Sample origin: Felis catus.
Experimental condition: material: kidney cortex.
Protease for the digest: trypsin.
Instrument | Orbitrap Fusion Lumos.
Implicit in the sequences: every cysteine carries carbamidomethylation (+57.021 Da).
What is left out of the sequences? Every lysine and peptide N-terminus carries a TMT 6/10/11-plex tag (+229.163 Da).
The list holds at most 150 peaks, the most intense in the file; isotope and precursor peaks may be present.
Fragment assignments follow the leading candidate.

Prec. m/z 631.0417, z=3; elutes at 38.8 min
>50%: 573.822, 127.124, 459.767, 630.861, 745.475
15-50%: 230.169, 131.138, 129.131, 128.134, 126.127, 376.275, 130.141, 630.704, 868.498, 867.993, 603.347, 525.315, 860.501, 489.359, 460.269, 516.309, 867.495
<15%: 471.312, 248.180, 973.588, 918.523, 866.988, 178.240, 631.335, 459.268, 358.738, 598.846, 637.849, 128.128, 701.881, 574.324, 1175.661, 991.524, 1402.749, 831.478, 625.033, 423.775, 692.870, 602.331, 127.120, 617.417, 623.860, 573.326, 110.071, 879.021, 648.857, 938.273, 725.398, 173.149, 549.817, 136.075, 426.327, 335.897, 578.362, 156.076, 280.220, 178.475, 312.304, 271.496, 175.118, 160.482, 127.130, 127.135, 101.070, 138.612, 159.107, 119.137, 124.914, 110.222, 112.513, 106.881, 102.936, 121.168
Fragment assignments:
376.275 → y1
489.359 → y2
617.417 → y3
745.475 → y5
860.501 → y6
973.588 → y7
358.738 → b2^2
918.523 → b4
459.767 → b4^2
516.309 → b5^2
573.822 → b6^2
602.331 → b7^2
637.849 → b8^2
1402.749 → b9
701.881 → b9^2
692.870 → b9-18^2
625.033 → p-18^3
101.070 → immonium Q
230.169 → whole tag
126.127 → reporter
127.120 → reporter
127.124 → reporter
127.130 → reporter
127.135 → reporter
128.128 → reporter
128.134 → reporter
129.131 → reporter
130.141 → reporter
131.138 → reporter
460.269 → b4^2+i
574.324 → b6^2+i
Candidate sequences: {"KESDLN[Deamidated]GAQIK": "99%"}
Calculated monoisotopic mass: 1890.1031 Da
Precursor error: +0.1 ppm
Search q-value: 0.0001
From protein: Lamin B1 (LMNB1, A0ABI7YMP2)
Residues: 161-171
Organism: Felis catus
Residues whose order the peaks leave open: K1-E2, S3-D4